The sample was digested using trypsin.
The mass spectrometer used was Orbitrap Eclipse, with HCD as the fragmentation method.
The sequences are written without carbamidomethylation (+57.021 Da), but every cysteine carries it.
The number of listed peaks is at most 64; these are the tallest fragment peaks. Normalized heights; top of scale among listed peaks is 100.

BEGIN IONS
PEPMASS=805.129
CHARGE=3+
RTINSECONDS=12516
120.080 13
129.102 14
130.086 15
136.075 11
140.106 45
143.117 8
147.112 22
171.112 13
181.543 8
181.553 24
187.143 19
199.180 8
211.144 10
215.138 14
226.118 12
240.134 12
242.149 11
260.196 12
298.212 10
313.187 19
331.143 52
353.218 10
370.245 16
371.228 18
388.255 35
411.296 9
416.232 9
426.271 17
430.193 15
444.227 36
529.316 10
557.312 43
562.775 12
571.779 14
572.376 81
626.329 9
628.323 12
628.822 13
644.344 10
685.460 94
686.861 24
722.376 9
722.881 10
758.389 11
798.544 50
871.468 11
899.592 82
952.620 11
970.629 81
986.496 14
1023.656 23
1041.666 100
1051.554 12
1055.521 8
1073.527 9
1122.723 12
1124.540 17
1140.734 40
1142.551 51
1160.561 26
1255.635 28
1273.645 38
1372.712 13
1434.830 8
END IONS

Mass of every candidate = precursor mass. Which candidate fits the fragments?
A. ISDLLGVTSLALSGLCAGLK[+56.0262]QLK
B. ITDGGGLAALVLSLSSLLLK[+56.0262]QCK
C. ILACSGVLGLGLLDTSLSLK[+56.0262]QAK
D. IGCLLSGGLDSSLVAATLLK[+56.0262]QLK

IGCLLSGGLDSSLVAATLLK[+56.0262]QLK (D). How many b and y ions does each candidate match? 5 for A, 2 for B, 3 for C and 22 for D.

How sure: very likely, 90%
Peak identities: 1041.666: y9, 685.460: y5, 899.592: y7, 970.629: y8, 572.376: y4, 331.143: b3, 1142.551: b12-H2O, 798.544: y6, 557.312: b5, 1140.734: y10, 1273.645: b13, 444.227: b4, 388.255: y3, 1255.635: b13-H2O, 1160.561: b12, 1023.656: y9-H2O, 147.112: y1, 187.143: internal-TL-CO, 313.187: internal-K[+56.0262]Q, 371.228: y3-NH3, 426.271: internal-LK[+56.0262]Q, 370.245: y3-H2O, 130.086: y1-NH3, 986.496: b10, 215.138: internal-TL, 129.102: y1-H2O, 1372.712: b14, 171.112: b2, 1122.723: y10-H2O, 260.196: y2, 758.389: b8, 242.149: internal-QL, 871.468: b9, 952.620: y8-H2O, 298.212: internal-LK[+56.0262], 529.316: a5, 644.344: b6, 1073.527: b11, 626.329: b6-H2O, 411.296: internal-LLK[+56.0262], 416.232: a4, 143.117: a2, 1055.521: b11-H2O